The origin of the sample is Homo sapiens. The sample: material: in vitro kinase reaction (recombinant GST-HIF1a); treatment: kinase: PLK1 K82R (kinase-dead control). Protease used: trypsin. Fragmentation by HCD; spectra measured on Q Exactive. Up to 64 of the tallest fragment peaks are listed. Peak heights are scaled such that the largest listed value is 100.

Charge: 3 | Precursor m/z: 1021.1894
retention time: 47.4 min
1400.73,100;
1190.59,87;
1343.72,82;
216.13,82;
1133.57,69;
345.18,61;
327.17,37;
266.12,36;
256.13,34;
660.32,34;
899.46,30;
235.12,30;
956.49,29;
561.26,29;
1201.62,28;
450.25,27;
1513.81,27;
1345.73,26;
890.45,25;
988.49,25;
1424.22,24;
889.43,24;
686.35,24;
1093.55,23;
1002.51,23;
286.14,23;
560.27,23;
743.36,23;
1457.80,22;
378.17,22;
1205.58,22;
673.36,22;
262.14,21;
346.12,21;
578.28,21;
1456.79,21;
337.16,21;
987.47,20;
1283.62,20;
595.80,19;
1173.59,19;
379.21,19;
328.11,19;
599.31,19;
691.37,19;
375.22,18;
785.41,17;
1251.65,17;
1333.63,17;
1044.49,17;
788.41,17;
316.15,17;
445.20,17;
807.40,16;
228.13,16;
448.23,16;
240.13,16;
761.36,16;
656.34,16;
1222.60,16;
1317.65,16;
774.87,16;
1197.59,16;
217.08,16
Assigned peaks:
262.14  y2
375.22  y3
599.31  y5
686.35  y6
785.41  y7
899.46  y8
1190.59  y10
595.80  y10++
1400.73  y12
1513.81  y13
1201.62  y20++
216.13  b2
345.18  b3
561.26  b5
660.32  b6
807.40  b7
1283.62  b11
774.87  b13++
327.17  b3-H2O
217.08  internal ES
266.12  internal HQ
316.15  internal SEV
328.11  internal ESE-H2O
337.16  internal AHQ
346.12  internal ESE
379.21  internal HQL
445.20  internal ESEV
450.25  internal LAHQ
Top candidate: SKESEVFYELAHQLPLPH(+57.02)NVSSHLDK
Reliability: fair
Other candidates: none